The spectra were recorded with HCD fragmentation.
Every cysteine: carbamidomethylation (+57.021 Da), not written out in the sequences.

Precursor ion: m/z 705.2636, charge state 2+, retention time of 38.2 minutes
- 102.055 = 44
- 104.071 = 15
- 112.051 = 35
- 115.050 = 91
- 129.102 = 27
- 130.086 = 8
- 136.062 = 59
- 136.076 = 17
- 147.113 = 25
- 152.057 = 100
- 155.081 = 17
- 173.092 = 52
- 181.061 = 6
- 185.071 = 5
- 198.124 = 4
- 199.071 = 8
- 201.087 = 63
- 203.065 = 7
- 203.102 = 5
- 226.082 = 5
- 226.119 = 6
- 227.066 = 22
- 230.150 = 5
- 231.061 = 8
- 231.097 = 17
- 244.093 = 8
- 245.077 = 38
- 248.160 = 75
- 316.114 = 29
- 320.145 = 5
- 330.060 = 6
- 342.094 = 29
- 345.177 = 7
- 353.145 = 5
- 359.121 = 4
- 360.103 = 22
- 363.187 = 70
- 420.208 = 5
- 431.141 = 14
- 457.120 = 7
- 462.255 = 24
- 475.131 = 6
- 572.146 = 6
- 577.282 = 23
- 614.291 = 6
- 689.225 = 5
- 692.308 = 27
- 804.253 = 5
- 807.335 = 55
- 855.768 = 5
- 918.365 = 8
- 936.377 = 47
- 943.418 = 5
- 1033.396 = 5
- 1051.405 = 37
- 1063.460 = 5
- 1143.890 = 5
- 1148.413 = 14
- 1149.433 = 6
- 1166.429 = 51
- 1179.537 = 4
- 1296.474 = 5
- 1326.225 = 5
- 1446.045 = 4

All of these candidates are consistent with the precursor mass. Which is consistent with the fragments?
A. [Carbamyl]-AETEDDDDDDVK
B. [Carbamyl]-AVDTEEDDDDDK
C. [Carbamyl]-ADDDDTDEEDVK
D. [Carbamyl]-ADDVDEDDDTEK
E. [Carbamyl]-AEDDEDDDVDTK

Answer: E

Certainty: 0.99
Assignments: 147.11 y1, 248.16 y2, 363.19 y3, 462.26 y4, 577.28 y5, 692.31 y6, 807.34 y7, 936.38 y8, 1051.41 y9, 1166.43 y10, 115.05 b1, 244.09 b2, 359.12 b3, 129.10 y1-H2O, 130.09 y1-NH3, 230.15 y2-H2O, 345.18 y3-H2O, 918.37 y8-H2O, 1033.40 y9-H2O, 1148.41 y10-H2O, 226.08 b2-H2O, 203.07 internal-DD-CO, 227.07 internal-ED-H2O, 231.06 internal-DD, 245.08 internal-ED, 342.09 internal-EDD-H2O, 360.10 internal-EDD, 475.13 internal-DDED, 102.06 imm(E)